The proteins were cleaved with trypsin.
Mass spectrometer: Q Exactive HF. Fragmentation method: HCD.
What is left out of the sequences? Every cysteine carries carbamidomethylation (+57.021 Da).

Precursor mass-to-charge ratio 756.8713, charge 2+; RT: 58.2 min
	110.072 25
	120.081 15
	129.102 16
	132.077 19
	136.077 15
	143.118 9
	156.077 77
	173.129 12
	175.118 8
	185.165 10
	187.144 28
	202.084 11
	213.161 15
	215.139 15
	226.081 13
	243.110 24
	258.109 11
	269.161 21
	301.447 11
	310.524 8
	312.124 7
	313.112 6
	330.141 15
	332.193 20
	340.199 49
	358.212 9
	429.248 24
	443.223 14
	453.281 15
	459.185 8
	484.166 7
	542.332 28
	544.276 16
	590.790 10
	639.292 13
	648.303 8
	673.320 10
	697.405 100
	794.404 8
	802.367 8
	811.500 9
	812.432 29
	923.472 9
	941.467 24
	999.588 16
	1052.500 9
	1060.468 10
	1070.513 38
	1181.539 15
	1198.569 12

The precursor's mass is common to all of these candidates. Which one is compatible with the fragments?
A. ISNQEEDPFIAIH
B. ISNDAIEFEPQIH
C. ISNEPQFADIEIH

ISNQEEDPFIAIH, option A. b and y ion matches: 11 for A, 3 for B and 3 for C.

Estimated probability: 99%
Fragment assignments: 110.072 [immonium H], 120.081 [immonium F], 156.077 [y1], 173.129 [a2], 202.084 [SN internal], 243.110 [NQ internal], 258.109 [QE internal], 269.161 [y2], 330.141 [SNQ internal], 340.199 [y3], 358.212 [PFI internal], 429.248 [PFIA internal], 443.223 [b4], 453.281 [y4], 459.185 [SNQE internal], 542.332 [PFIAI internal], 590.790 [y10-H2O++], 648.303 [y11-NH3++], 697.405 [y6], 812.432 [y7], 923.472 [y8-H2O], 941.467 [y8], 1052.500 [y9-H2O], 1060.468 [b9], 1070.513 [y9], 1181.539 [y10-NH3], 1198.569 [y10]